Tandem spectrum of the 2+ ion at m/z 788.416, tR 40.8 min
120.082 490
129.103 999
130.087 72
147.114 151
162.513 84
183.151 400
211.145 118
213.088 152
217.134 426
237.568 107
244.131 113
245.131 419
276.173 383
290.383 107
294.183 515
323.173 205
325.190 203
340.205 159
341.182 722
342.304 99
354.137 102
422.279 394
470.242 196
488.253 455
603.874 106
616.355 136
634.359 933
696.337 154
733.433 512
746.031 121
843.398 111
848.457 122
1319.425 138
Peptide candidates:
* FPLNQQDVPDKFK | very high, 99%
Modifications: none
Molecular formula: C73H110N18O21
Calculated mass: 1574.8093 Da
Matched intensity: 87%
Source protein: Translation initiation factor eIF2B subunit alpha (EIF2B1, Q14232)
Species: Homo sapiens
Precursor neutral mass: 1574.817 Da
Order taken from the database: F1-P2, L3-Q6, P9-D10
Explained peaks:
120.082,immonium F
129.103,y1-H2O
130.087,y1-NH3
147.114,y1
183.151,internal-PL-CO
211.145,internal-PL
213.088,internal-PD
217.134,a2
244.131,internal-DK
245.131,b2
276.173,y2-H2O
294.183,y2
325.190,internal-PLN
340.205,b3-H2O
341.182,internal-PDK
422.279,y3
488.253,internal-PDKF
616.355,y5-H2O
634.359,y5
696.337,internal-PLNQQD
733.433,y6
843.398,b7
848.457,y7

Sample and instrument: Sample species: Homo sapiens. The method of fragmentation was HCD.